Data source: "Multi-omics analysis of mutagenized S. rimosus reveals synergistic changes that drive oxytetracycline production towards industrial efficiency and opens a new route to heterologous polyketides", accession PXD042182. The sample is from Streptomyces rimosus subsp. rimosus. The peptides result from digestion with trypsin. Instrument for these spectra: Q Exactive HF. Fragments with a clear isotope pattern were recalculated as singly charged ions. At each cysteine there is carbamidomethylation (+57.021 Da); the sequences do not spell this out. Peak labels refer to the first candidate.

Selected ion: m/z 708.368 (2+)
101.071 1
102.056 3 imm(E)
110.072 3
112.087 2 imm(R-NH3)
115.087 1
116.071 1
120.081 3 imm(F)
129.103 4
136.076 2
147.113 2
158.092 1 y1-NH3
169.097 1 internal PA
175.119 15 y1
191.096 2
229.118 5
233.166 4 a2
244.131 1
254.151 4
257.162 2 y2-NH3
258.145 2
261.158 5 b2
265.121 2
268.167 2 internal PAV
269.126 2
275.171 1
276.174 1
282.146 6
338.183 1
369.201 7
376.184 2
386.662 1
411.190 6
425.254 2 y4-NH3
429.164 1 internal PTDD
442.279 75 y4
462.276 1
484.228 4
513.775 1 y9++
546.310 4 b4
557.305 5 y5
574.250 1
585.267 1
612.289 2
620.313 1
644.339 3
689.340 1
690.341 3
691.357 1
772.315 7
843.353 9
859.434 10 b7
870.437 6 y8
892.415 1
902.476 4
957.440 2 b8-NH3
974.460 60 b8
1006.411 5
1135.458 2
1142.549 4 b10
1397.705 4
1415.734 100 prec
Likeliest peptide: FIERPTDDPAVR
Est. probability: 99%
Other possibilities: n/a
Molecular formula: C62H98N18O20 | Monoisotopic mass: 1414.7205 Da | Backbone bonds with an ion: 7 of 11 | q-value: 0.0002 | Source protein: dTDP-glucose 4,6-dehydratase (strE2, A0ABY3YWX4) | Observed mass: 1414.721 Da